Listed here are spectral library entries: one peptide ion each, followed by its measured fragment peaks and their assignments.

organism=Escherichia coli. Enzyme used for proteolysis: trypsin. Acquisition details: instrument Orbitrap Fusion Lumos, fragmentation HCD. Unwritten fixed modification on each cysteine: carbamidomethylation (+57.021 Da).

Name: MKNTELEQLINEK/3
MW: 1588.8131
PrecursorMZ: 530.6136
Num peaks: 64
171.113 74
178.289 204
193.101 71
215.140 67 internal-EL-CO
216.099 73 internal-NT
231.098 73 internal-TE
240.099 76 internal-EQ-H2O
243.135 100 internal-EL
258.109 65 internal-EQ
260.144 74 b2
276.156 119 y2
302.643 116 b5^2
308.688 83 y5^2
345.188 98
350.180 63 b6-H2O^2
353.183 75
356.677 64
357.179 85 internal-INE
359.185 181 b6^2
363.712 172 y6-H2O^2
372.189 65 y3-H2O
372.718 183 y6^2
373.173 73 y3-NH3
390.200 608 y3
409.709 98
414.701 84 b7-H2O^2
423.707 351 b7^2
432.220 81
437.239 101 y7^2
478.731 70 b8-H2O^2
485.271 72 y4-H2O
487.736 324 b8^2
493.781 105 y8^2
501.232 96
503.284 975 y4
518.935 91
524.611 147 precursor-H2O^3
524.940 300 precursor-NH3^3
535.273 67 b9-H2O^2
544.278 202 b9^2
586.267 91 b5-H2O
586.322 68
604.278 348 b5
614.317 91
616.369 999 y5
699.353 76 b6-H2O
709.335 99
710.388 75
715.373 97
717.363 390 b6
721.384 64 y12-NH3^2
727.401 281 y6-NH3
729.345 109
729.897 230 y12^2
733.321 70
744.428 822 y6
838.433 119
846.406 253 b7
855.460 126 y7-H2O
858.475 131
873.470 332 y7
974.464 286 b8
986.555 82 y8
1087.549 79 b9
Estimated confidence: confident, 99%

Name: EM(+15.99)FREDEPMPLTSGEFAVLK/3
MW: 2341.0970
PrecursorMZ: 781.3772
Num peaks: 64
178.288 105
183.150 106 internal-PL-CO
211.145 88 internal-PL
227.103 46 internal-EP
229.101 24 internal-PM
229.130 20
259.075 37 b2-H2O
260.197 50 y2
294.182 33 internal-PLT-H2O
312.193 59 internal-PLT
477.189 44 b7^2
507.704 27
516.709 71 b8-H2O^2
525.715 275 b8^2
553.236 135
562.246 23 b4-H2O
572.326 144 y11-H2O^2
577.238 23
577.372 34 y5
581.331 999 y11^2
582.231 34 b9-H2O^2
591.235 209 b9^2
591.279 22
627.275 21
639.762 94 b10^2
682.308 23
682.807 23
695.378 58 y13^2
696.304 93 b11^2
703.377 23
703.876 29
706.415 26 y6
732.365 51
738.324 31
746.829 74 b12^2
760.376 25
763.437 164 y7
775.372 57 precursor-H2O^3
775.706 111 precursor-NH3^3
803.396 29
805.407 21
806.316 54 b6-H2O
824.326 37 b6
850.469 262 y8
889.369 23 b7-CH4SO
902.464 25
919.363 21
935.359 86 b7-H2O
937.374 53
951.517 517 y9
953.369 252 b7
991.385 27
1015.548 24
1042.465 25
1064.601 112 y10
1089.468 37
1117.465 111 b9-CH4SO
1143.644 35 y11-H2O
1153.468 64 a9
1161.654 739 y11
1163.452 127 b9-H2O
1181.463 903 b9
1292.695 29 y12
1391.597 22 b11
Estimated confidence: confident, 99%

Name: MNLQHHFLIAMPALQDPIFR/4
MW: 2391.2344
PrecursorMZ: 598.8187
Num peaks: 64
157.134 46
169.098 68 internal-PA
175.120 65 y1
178.287 269
183.150 32
227.067 38
242.151 60 internal-LQ
242.187 112
244.094 103 internal-QD
266.667 229 y4^2
282.182 45 internal-PAL
300.139 60 internal-AMP
322.189 63 y2
324.181 36 y5^2
340.152 30
357.178 76 internal-LQD
379.205 99 y6-H2O^2
388.210 95 y6^2
435.273 85 y3
444.752 61 y7^2
454.715 30 b7^2
478.580 31 b12^3
490.198 44
497.261 44
502.258 40 b13^3
511.257 68 b8^2
525.269 46 internal-PALQD
528.798 34 y9^2
532.326 952 y4
539.953 67 b14^3
553.802 34
567.799 124 b9^2
571.358 94
580.997 29
603.318 856 b10^2
621.316 38
631.333 148
635.338 38
647.353 574 y5
654.841 59
655.343 60
668.839 709 b11^2
680.866 167
687.364 33
717.366 102 b12^2
738.886 41
752.884 999 b13^2
754.398 179
758.386 128 y6-NH3
773.316 102
775.412 542 y6
795.428 43
809.426 221 b14^2
873.957 33
886.400 52
888.496 84 y7
908.422 30 b7
930.968 70 b16^2
931.470 90 b16^2 M+1
959.534 36 y8
1021.507 49 b8
1134.590 90 b9
1205.627 104 b10
1336.667 116 b11
Estimated confidence: confident, 99%

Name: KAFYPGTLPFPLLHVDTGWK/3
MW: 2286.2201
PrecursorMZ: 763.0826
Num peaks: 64
178.288 37
200.140 35 b2
217.134 25
233.129 89
256.130 34 internal-PGT
261.124 102
284.125 29
347.209 27 b3
369.215 33 internal-PGTL
390.135 79
390.168 370
421.713 46 y7^2
473.205 45
478.256 31 y8^2
482.278 31 a4
488.271 30 b9^2
491.263 80 y4
501.200 53
503.219 55
508.177 26
510.273 107 b4
519.211 427
574.253 152
583.324 148 y10^2
606.292 38 y5
610.332 31 b11^2
616.282 32
621.261 35
622.257 88
632.241 62
632.295 52
638.353 38
650.252 999
687.338 74
695.867 67
705.359 41 y6
705.386 56 y12^2
705.887 60 y12^2 M+1
735.341 319
745.326 88
751.439 26
757.410 27 precursor-NH3^3
765.395 44 b7
842.419 152 y7
866.465 138
878.480 154 b8
889.489 206 y16^2
897.332 68
898.994 59 b16^2
955.503 77 y8
971.021 39 y17^2
971.522 56 y17^2 M+1
1036.571 73
1045.056 35
1068.587 35 y9
1080.075 32 y19^2
1107.609 35
1122.602 116 b10
1165.640 182 y10
1308.510 41
1312.709 28 y11
1333.741 26
1409.761 130 y12
1445.822 31 b13
Estimated confidence: confident, 99%

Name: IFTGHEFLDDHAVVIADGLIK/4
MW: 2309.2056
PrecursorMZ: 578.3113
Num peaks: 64
178.287 125
200.140 26
233.166 291 a2
242.187 22 y2-H2O
260.198 22 y2
261.161 135 b2
355.071 55
356.072 57
425.179 27 internal-TGHE
430.304 71 y4
438.205 27 b11^3
455.881 22
461.885 69 b12^3
494.907 73 b13^3
526.727 50
527.930 24 b14^3
528.264 29 b14^3 M+1
545.331 76 y5
562.246 83
568.348 35 y11^2
571.985 24
573.808 256 precursor-H2O^4
574.059 290 precursor-NH3^4
586.264 27
600.262 65
611.780 62
616.368 187 y6
625.861 71 y12^2
631.338 68 y17^3
635.780 76
650.344 54 y18^3
661.315 55
671.317 23
678.023 30
678.359 44
683.374 26 y13^2
684.027 999 y19^3
685.315 62
692.323 80 b12^2
727.047 85
727.381 166
729.453 175 y7
733.051 738 y20^3
734.422 25
734.849 41
737.442 35
741.857 121 b13^2
758.418 32
782.385 24 b14-H2O^2
791.391 225 b14^2
800.359 29
801.965 22
813.451 61 y15^2
821.455 36
828.521 173 y8
847.934 43 b15^2
877.972 50 y16^2
892.490 26
912.934 30
927.590 122 y9
969.475 28 b18^2
975.014 28 y18^2
998.627 57 y10
1062.455 23
Estimated confidence: confident, 99%